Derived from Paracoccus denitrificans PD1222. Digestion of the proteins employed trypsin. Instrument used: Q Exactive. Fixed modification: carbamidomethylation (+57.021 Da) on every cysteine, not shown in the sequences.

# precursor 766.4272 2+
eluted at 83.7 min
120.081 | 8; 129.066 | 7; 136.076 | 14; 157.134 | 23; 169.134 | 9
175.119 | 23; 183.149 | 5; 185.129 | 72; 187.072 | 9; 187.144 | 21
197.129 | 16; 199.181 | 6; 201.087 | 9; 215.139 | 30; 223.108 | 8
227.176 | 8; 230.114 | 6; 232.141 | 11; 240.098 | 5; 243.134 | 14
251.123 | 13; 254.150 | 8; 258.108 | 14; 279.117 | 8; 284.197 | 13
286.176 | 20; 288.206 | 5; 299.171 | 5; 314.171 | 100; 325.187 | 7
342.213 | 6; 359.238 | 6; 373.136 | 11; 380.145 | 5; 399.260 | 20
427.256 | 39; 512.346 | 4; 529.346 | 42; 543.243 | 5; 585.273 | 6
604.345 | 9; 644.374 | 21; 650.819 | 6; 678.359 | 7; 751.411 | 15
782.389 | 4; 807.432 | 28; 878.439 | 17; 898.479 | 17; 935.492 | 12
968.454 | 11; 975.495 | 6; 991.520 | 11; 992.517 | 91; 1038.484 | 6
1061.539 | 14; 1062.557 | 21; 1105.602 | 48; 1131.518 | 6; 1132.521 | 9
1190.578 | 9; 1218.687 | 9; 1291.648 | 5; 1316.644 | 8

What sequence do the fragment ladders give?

Taking the precursor at m/z 766.4272 with its charge of 2+, we get a neutral mass of 1530.840 Da.

y ladder as read from the C-terminus, with water plus a proton (19.018) as the base:
y1 175.119: +156.101 = R
y2 288.206: +113.087 = L/I
y3 359.238: +71.032 = A
y5 529.346: +170.108 = a gap that may be A + V, or G + L/I (this step gives no order)
y6 644.374: +115.028 = D
y7 807.432: +163.058 = Y
y8 935.492: +128.060 = Q
y9 992.517: +57.025 = G
y10 1105.602: +113.085 = L/I
y11 1218.687: +113.085 = L/I
MH+ exceeds the last y ion by 313.16, corresponding to residues left unassigned

b ladder as read from the N-terminus, with a proton (1.007) as the base:
b2 185.129: +184.122 = a gap that may be A + L/I (this step gives no order)
b3 314.171: +129.042 = E
b4 427.256: +113.085 = L/I

Reading, N- to C-terminus: <184.122>ELLGQYD<170.108>ALR (unresolved stretches are given as masses). L is written for L/I.

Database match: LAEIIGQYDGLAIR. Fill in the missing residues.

- LA: calculated 184.121, observed 184.122
- GL: calculated 170.106, observed 170.108
Whole peptide: calculated 1530.841 Da, measured 1530.840.

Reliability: 0.99
Peaks accounted for: 136.076 [Y immonium] | 157.134 [a2] | 175.119 [y1] | 185.129 [b2] | 199.181 [internal II-CO] | 201.087 [internal AE] | 215.139 [internal EI-CO] | 227.176 [internal II] | 243.134 [internal EI] | 284.197 [internal IIG] | 286.176 [a3] | 288.206 [y2] | 299.171 [internal IGQ] | 314.171 [b3] | 342.213 [y3-NH3] | 359.238 [y3] | 399.260 [a4] | 427.256 [b4] | 529.346 [y5] | 644.374 [y6] | 807.432 [y7] | 935.492 [y8] | 975.495 [y9-NH3] | 992.517 [y9] | 1105.602 [y10] | 1218.687 [y11]
Likely interfering peptide: DAADVAIAEGFAVER, charge 2, m/z 767.38; its peaks: 187.072 [b2] | 258.108 [b3] | 373.136 [b4] | 543.243 [b6] | 678.359 [y6] | 878.439 [y8] | 991.520 [y9] | 1062.557 [y10]